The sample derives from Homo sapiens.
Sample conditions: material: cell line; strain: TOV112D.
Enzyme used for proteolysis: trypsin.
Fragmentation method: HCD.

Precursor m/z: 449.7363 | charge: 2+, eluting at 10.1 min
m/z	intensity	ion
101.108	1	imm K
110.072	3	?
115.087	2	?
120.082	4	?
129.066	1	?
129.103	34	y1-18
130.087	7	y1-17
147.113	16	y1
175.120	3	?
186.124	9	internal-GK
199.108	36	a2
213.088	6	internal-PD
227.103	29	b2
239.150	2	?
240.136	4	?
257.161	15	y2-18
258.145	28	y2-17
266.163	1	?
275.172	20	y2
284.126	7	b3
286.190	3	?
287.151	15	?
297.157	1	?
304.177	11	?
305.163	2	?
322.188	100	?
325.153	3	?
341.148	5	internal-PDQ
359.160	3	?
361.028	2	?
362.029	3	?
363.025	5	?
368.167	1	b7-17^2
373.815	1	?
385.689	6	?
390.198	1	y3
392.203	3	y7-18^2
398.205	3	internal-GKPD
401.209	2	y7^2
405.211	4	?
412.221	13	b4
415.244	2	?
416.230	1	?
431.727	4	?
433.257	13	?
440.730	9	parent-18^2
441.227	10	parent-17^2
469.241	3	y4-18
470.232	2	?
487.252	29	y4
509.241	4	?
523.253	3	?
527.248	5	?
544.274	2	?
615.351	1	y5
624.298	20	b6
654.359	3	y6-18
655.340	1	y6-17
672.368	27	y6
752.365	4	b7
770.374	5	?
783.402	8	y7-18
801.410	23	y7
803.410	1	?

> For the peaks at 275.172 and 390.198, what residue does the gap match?
The match is aspartate (D): gap 115.026, residue mass 115.027.

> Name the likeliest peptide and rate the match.
PEGKPDQK (prob. 0.99)

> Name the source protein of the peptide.
Matrin-3 (MATR3, P43243), residues 480 to 487.

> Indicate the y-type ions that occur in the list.
y1, y2, y3, y4, y5, y6 and y7.